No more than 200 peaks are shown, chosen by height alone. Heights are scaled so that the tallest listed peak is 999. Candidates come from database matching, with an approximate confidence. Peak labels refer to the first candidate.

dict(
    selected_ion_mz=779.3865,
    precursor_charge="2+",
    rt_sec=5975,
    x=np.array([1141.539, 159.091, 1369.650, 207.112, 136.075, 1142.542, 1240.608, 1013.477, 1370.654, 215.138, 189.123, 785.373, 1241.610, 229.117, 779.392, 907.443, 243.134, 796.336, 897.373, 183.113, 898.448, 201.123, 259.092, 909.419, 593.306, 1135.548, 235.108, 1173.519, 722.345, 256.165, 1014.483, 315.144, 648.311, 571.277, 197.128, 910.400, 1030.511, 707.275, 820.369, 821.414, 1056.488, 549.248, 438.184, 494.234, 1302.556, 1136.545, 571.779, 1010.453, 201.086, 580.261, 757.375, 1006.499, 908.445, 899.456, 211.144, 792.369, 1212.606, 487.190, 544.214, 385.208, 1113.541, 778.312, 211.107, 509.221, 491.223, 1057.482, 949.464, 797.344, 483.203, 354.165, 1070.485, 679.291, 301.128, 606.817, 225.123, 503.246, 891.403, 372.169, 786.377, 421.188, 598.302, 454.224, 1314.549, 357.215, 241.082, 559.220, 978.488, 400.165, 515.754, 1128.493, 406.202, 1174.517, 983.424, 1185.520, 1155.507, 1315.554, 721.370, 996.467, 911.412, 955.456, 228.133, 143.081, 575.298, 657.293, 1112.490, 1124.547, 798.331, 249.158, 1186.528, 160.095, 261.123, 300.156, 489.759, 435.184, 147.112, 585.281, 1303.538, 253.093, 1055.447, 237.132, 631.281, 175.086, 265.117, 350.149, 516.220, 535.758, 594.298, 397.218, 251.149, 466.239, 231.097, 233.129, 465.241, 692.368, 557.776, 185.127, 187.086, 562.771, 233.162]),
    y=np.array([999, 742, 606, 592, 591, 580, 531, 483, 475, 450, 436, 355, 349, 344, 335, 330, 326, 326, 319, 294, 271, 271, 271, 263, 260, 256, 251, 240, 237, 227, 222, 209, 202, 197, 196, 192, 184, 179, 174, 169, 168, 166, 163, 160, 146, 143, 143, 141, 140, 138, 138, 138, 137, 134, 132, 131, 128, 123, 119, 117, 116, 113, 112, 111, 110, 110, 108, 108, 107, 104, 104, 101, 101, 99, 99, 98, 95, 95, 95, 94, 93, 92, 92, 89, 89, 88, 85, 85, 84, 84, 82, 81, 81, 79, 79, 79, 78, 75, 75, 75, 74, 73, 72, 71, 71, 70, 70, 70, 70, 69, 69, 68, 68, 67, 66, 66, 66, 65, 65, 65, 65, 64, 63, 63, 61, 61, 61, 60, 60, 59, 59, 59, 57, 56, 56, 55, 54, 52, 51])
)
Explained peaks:
- 189.123: y2+ +VA
- 235.108: b2+ +AY
- 421.188: b3+ +W
- 549.248: b4+ +Q
- 648.311: b5+ +V
- 785.373: b6+ +H
- 898.448: b7+ +L
- 1013.477: b8+ +D
- 1141.539: b9+ +Q
- 571.277: b9++
- 1240.608: b10+ +V
- 1369.650: b11+ +E
- 300.156: y3-H2O+
- 631.281: b5-NH3+
- 996.467: b8-NH3+
- 207.112: a2+
- 757.375: a6+
- 1113.541: a9+
- 1212.606: a10+
- 465.241: int VHLD
- 494.234: int HLDQ
- 136.075: Imm-Y
- 159.091: Imm-W
- 160.095: Imm-W 13C
- 571.779: b9++ 13C
- 786.377: b6+ 13C
- 899.456: b7+ 13C
- 1014.483: b8+ 13C
- 1142.542: b9+ 13C
- 1241.610: b10+ 13C
- 1370.654: b11+ 13C
Leading candidate: AYWQVHLDQVEVA, secure, 99%
PTMs: none; Calculated monoisotopic mass: 1556.7623 Da; Precursor error: -2.5 ppm; Termini: one end was not made by the enzyme; Residues whose order the peaks leave open: A1-Y2, V12-A13

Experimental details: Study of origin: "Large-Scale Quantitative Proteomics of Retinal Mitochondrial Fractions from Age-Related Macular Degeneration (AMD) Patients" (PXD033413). Taxon: Homo sapiens. Recorded for this sample: material: retinal pigment epithelium, organelle-enriched fraction; clinical group: early AMD (Minnesota Grading System stage 2). Enzyme: trypsin. The experiment used Orbitrap Fusion Lumos as its mass spectrometer.